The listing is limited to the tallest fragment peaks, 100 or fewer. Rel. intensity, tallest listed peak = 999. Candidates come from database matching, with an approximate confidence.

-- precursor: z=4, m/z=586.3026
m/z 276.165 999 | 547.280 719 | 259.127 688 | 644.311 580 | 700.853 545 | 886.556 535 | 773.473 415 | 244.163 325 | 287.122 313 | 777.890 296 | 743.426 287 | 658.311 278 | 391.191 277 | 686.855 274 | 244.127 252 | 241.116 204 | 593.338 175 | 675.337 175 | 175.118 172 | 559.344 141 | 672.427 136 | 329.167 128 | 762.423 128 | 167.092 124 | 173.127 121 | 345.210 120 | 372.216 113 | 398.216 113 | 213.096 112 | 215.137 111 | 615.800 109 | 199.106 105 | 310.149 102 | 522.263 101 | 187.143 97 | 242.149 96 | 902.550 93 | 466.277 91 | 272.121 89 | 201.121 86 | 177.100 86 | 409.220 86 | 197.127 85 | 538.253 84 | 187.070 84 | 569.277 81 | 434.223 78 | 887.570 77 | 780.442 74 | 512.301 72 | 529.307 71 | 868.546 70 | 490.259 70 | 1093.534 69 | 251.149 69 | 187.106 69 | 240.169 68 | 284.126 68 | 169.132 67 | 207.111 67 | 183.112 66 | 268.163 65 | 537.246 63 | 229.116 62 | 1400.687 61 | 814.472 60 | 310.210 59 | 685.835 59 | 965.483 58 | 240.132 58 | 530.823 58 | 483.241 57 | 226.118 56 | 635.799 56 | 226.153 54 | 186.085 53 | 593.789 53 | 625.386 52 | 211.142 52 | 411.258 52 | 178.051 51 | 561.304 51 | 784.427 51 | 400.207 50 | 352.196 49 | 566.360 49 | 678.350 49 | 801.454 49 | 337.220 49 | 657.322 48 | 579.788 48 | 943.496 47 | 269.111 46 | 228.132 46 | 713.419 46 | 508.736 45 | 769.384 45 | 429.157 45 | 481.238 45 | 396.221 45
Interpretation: TLH[Carbamidomethyl]EWLQQHGIPGLQGVDTR 30%; or TLHE[Carbamidomethyl]WLQQHGIPGLQGVDTR 20%; or [Carbamidomethyl]-TLHEWLQQHGIPGLQGVDTR 15%
Precursor neutral mass: 2341.181 Da
Fragment annotation (first sequence): 175.118 y1 +R; 276.165 y2 +T; 391.191 y3 +D; 490.259 y4 +V; 547.280 y5 +G; 675.337 y6 +Q; 215.137 b2 +TL; 409.220 b3 +H[Carbamidomethyl]; 538.253 b4 +E; 965.483 b7 +WLQ; 483.241 b7(2+); 1093.534 b8 +Q; 615.800 b9(2+) +H; 644.311 b10(2+) +G; 1400.687 b11 +I; 700.853 b11(2+); 777.890 b13(2+) +PG; 657.322 y6-H2O; 658.311 y6-NH3; 329.167 y6-H2O(2+); 197.127 b2-H2O; 635.799 b10-NH3(2+); 187.143 a2; 268.163 int GIP; 272.121 int GVD; 396.221 int PGLQ

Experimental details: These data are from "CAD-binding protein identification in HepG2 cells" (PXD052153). Species: Homo sapiens. Conditions of this sample: strain: HepG2; material: cell lysate; genotype: stable expression of FLAG-tagged CAD; treatment: pull-down with bait FLAG-CAD; extract: anti-FLAG M2 affinity purification, on-bead tryptic digest. The proteins underwent trypsin digestion. Instrument used: Q Exactive. Fragmentation used: HCD.